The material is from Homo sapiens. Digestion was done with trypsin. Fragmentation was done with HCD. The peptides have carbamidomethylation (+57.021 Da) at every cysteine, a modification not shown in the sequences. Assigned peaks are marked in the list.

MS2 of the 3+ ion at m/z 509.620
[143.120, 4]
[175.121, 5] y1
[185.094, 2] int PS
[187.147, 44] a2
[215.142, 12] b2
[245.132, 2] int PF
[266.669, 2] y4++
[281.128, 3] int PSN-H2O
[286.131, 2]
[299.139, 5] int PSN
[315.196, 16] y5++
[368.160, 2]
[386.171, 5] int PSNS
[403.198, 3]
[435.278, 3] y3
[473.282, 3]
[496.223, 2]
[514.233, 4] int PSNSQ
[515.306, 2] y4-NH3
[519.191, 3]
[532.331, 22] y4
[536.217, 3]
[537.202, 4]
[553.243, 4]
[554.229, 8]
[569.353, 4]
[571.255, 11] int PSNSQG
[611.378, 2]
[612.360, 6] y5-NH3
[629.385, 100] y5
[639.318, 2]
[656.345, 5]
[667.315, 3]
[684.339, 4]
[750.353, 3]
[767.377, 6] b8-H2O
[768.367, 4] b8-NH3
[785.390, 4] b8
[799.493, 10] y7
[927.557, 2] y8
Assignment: TLPSNSQGIPPFLR
Chance of being right: 99%
Modifications: none | Elemental formula: C69H111N19O20 | Monoisotopic mass: 1525.8253 Da | Bonds covered: 8 of 13 | Measured neutral mass: 1525.838 Da | Order not fixed by the main ion series: T1-L2, P3-S6, F12-L13